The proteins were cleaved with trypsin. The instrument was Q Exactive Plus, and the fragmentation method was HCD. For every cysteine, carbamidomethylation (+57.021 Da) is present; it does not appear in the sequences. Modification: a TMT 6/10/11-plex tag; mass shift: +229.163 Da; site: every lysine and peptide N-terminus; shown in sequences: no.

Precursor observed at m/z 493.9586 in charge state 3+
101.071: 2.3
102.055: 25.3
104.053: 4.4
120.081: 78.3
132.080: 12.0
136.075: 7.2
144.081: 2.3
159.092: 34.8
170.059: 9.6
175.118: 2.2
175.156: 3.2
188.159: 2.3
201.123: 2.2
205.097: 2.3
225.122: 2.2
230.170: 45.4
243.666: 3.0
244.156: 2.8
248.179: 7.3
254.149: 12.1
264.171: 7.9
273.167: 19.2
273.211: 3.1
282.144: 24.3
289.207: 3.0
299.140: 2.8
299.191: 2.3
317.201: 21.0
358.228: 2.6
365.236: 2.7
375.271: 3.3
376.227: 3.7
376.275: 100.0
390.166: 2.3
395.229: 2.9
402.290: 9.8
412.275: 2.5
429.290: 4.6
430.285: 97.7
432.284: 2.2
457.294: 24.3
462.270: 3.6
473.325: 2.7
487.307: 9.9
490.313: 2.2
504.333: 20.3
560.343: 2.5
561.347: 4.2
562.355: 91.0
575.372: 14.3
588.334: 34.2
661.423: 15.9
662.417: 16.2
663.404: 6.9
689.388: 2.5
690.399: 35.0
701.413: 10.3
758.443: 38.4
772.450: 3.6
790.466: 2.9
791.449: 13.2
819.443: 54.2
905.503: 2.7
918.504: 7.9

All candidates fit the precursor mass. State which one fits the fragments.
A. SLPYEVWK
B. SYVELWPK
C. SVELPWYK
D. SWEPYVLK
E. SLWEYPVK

The peptide is SLPYEVWK (A). A count of matched b and y ions gives 9 for A, 3 for B, 2 for C, 2 for D and 3 for E.

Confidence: 99%
Explained peaks: {"102.06": "imm E", "136.08": "imm Y", "159.09": "imm W", "230.17": "cleaved tag", "273.17": "y2-NH3(2+)", "289.21": "a1", "317.20": "b1", "376.28": "y1", "390.17": "internal PYE", "402.29": "a2", "412.28": "b2-H2O", "430.29": "b2", "562.36": "y2", "661.42": "y3", "690.40": "b4", "772.45": "y4-H2O", "790.47": "y4", "791.45": "a5", "819.44": "b5", "918.50": "b6"}